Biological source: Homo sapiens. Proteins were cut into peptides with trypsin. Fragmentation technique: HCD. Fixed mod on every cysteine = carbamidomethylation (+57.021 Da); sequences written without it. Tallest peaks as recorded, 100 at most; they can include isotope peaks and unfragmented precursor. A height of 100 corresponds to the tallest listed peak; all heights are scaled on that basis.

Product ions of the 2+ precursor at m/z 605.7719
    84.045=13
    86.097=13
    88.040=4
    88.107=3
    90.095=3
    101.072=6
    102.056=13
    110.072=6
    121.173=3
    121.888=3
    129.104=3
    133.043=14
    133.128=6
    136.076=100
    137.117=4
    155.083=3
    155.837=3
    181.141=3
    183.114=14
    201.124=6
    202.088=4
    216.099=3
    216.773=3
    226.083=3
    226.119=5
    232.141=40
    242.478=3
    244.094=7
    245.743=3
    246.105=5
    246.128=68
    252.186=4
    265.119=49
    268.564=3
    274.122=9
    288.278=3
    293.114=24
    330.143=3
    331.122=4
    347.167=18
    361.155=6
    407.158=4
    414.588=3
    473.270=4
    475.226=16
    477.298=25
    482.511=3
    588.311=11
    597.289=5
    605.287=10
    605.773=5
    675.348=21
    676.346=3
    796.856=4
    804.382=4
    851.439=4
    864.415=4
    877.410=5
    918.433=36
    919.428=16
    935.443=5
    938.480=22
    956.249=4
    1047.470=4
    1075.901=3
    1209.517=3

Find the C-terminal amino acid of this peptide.
Arginine, symbol R.

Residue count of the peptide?
Residues: 10.

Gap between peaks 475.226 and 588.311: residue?
The residue mass of leucine or isoleucine (L/I) is 113.084, which matches the gap of 113.085.

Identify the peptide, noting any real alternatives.
YENESLQN[+0.9840]GR, very strong, 99%

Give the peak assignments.
136.076 immonium Y, 265.119 a2, 232.141 y2, 918.433 y8, 293.114 b2, 675.348 y6, 347.167 y3, 475.226 y4, 183.114 internal-SL-H2O, 86.097 immonium L/I, 84.045 immonium E-H2O, 102.056 immonium E, 588.311 y5, 244.094 internal-EN, 201.124 internal-SL, 101.072 immonium Q, 605.773 parent++, 804.382 y7, 1047.470 y9, 407.158 b3, 676.346 y6 isotope, 330.143 y3-NH3, 226.083 internal-EN-H2O, 216.099 internal-EN-CO

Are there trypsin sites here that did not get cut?
It has none.

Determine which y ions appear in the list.
y2, y3, y4, y5, y6, y7, y8 and y9.

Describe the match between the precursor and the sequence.
Calculated m/z: 605.7704; error: +2.5 ppm.